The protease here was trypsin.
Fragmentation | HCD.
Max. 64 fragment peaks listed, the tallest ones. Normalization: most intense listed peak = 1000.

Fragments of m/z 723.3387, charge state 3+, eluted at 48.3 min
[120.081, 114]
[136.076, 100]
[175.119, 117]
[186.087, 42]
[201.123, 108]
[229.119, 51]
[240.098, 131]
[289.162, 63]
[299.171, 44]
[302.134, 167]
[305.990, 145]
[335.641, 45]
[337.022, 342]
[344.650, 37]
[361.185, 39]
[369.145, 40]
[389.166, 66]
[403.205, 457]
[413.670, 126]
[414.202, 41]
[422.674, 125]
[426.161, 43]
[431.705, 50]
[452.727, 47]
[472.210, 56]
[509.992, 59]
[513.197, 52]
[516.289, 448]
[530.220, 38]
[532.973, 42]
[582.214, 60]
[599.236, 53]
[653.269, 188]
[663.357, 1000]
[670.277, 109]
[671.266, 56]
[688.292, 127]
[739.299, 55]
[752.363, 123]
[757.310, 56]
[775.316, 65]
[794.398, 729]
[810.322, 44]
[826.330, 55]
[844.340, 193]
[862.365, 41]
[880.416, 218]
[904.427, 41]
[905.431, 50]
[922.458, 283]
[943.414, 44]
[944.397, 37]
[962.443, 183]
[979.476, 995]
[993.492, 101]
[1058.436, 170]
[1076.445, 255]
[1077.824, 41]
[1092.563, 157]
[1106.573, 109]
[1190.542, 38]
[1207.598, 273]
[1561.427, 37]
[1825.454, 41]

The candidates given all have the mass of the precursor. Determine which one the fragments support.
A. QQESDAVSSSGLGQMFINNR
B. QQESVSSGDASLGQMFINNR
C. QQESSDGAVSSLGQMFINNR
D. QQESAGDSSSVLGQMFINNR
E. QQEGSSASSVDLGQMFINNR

Answer: E

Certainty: confident, 99%
Interpreted peaks: 120.081 Imm-F | 175.119 y(1) | 186.087 internal GQ | 201.123 internal DL-CO | 229.119 internal DL | 240.098 b(2)-NH3 | 289.162 y(2) | 299.171 internal LGQ | 302.134 internal SVD | 369.145 b(3)-NH3 | 389.166 internal SSVD | 403.205 y(3) | 426.161 b(4)-NH3 | 513.197 b(5)-NH3 | 516.289 y(4) | 530.220 b(5) | 599.236 b(6)-H2O | 663.357 y(5) | 670.277 b(7)-H2O | 671.266 b(7)-NH3 | 688.292 b(7) | 757.310 b(8)-H2O | 775.316 b(8) | 794.398 y(6) | 844.340 b(9)-H2O | 905.431 y(7)-NH3 | 922.458 y(7) | 943.414 b(10)-H2O | 944.397 b(10)-NH3 | 962.443 y(8)-NH3 | 979.476 y(8) | 1058.436 b(11)-H2O | 1076.445 b(11) | 1092.563 y(9) | 1207.598 y(10)